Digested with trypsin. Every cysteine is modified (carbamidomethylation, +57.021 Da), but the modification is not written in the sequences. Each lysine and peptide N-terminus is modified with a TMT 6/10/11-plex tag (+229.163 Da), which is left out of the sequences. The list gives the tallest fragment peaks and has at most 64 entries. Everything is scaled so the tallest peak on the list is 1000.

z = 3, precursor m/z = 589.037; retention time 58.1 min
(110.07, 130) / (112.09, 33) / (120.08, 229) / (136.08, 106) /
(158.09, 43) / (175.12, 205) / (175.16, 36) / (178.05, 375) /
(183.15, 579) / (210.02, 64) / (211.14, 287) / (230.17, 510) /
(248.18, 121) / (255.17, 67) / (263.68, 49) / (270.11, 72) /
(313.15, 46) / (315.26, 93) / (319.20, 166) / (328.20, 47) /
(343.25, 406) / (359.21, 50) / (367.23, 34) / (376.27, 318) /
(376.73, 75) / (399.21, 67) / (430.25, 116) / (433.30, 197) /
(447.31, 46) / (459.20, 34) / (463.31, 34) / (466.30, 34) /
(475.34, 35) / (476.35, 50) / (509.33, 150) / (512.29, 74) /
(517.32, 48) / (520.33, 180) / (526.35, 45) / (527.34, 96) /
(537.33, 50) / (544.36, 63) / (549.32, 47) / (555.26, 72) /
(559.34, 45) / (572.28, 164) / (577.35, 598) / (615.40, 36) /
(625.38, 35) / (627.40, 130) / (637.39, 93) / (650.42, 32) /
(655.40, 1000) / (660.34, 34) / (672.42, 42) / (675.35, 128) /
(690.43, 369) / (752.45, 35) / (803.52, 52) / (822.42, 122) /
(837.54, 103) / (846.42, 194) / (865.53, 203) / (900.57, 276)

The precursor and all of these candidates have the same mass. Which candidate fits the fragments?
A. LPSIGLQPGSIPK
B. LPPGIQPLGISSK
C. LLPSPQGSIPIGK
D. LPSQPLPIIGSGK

Pick D, LPSQPLPIIGSGK. The b and y ions that match come to 3 for A, 3 for B, 6 for C and 12 for D.

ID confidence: almost certain, 99%
Fragment annotation:
376.27  y(1)
433.30  y(2)
520.33  y(3)
577.35  y(4)
690.43  y(5)
803.52  y(6)
900.57  y(7)
343.25  b(1)
527.34  b(3)
655.40  b(4)
752.45  b(5)
865.53  b(6)
559.34  y(4)-H2O
672.42  y(5)-H2O
509.33  b(3)-H2O
637.39  b(4)-H2O
315.26  a(1)
627.40  a(4)
837.54  a(6)
183.15  int(PL-CO)
211.14  int(PL)
313.15  int(PSQ)
230.17  intact tag